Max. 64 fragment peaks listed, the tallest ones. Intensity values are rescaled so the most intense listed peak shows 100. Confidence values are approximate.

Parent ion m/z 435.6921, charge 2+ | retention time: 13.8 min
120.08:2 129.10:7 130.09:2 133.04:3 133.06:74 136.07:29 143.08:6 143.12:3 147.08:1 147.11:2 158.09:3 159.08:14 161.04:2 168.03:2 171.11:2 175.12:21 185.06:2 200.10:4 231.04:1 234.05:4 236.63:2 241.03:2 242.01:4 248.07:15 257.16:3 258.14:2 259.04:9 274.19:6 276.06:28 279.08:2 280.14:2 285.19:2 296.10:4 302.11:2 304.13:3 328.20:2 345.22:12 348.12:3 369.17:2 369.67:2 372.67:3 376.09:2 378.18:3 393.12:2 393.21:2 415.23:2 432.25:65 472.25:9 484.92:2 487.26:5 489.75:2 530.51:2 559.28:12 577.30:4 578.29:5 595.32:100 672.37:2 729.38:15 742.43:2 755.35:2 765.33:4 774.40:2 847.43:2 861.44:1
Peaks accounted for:
175.12 → y1
274.19 → y2
345.22 → y3
432.25 → y4
595.32 → y5
755.35 → y6
378.18 → y6 2+
276.06 → b2
158.09 → y1-NH3
257.16 → y2-NH3
328.20 → y3-NH3
415.23 → y4-NH3
577.30 → y5-H2O
578.29 → y5-NH3
369.17 → y6-H2O 2+
369.67 → y6-NH3 2+
248.07 → a2
143.12 → int. AV-CO
159.08 → int. SA
171.11 → int. AV
258.14 → int. SAV
133.04 → immonium C(cam)
136.07 → immonium Y
Match: DC[+57.0215]YSAVR
Estimated confidence: confident
PTMs: carbamidomethylation on C2 | Molecular formula: C35H55N11O13S | Mass error: -0.6 ppm | Backbone bonds with an ion: 6 of 6 | Species: Caenorhabditis elegans | Observed mass: 869.370 Da | Order not fixed by the main ion series: none

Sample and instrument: The sample was taken from Caenorhabditis elegans. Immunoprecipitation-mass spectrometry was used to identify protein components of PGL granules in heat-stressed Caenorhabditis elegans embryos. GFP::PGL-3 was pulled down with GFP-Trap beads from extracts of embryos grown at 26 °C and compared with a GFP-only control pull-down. Protease: trypsin. The peptide ions were fragmented by HCD; the mass spectrometer was Orbitrap Exploris 480.